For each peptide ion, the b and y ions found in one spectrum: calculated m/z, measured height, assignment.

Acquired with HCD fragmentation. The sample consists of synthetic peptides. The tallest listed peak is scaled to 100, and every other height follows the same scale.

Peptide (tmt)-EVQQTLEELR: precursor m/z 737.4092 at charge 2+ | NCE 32
175.119 60 y1
288.203 100 y2
359.213 67 b1
417.246 29 y3
458.281 33 b2
546.288 7 y4
586.340 33 b3
659.372 7 y5
714.398 31 b4
760.420 12 y6
815.446 38 b5
888.479 17 y7
928.530 24 b6
1016.537 26 y8
1057.573 38 b7
1115.605 45 y9
1186.615 57 b8
1299.699 19 b9

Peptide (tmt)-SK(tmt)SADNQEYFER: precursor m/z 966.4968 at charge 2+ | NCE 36
175.119 63 y1
451.230 10 y3
595.333 10 b7++
614.293 36 y4
659.854 42 b8++
674.460 9 b2
741.385 29 b9++
743.336 7 y5
814.920 12 b10++
871.394 11 y6
879.441 23 b11++
947.556 74 b5
985.437 100 y7
1189.658 8 b7
1258.533 13 y10
1318.700 16 b8

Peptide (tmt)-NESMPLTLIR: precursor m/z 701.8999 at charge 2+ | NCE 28
175.119 100 y1
288.203 7 y2
344.213 30 b1
401.287 5 y3
473.256 49 b2
502.335 4 y4
560.288 19 b3
691.328 55 b4
712.472 24 y6
788.381 1 b5
843.512 6 y7
901.465 10 b6
930.544 22 y8
1002.513 12 b7
1059.587 9 y9
1115.597 13 b8
1228.681 16 b9

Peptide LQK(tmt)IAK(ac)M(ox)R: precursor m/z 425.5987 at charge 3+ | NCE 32
175.119 14 y1
242.150 32 b2
282.152 2 y4++
300.208 66 b3++
322.154 6 y2
338.694 3 y5++
492.260 27 y3
517.323 100 y6++
563.297 50 y4
581.352 35 y7++
599.408 23 b3
676.381 19 y5

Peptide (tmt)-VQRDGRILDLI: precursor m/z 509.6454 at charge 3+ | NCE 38
132.102 100 y1
245.186 30 y2
307.203 30 b3++
329.239 40 b1
364.716 70 b4++
457.297 20 b2
471.278 20 b6++
527.820 10 b7++
584.362 20 b8++
641.875 100 b9++
698.417 10 b10++
799.504 30 y7
914.531 10 y8

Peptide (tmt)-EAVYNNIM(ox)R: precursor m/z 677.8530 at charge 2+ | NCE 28
175.119 85 y1
322.154 6 y2
359.213 100 b1
430.250 47 b2
435.238 5 y3
529.318 69 b3
549.281 5 y4
663.324 10 y5
692.382 20 b4
806.425 13 b5
826.388 14 y6
920.468 22 b6
925.456 7 y7
996.493 15 y8
1033.552 18 b7
1180.587 8 b8

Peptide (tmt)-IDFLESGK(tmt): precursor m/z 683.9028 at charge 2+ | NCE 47
343.254 22 b1
376.276 15 y1
433.297 13 y2
458.281 100 b2
520.329 20 y3
605.350 26 b3
649.372 10 y4
718.434 9 b4
762.456 5 y5
847.476 7 b5
909.524 4 y6
934.508 1 b6
1024.551 2 y7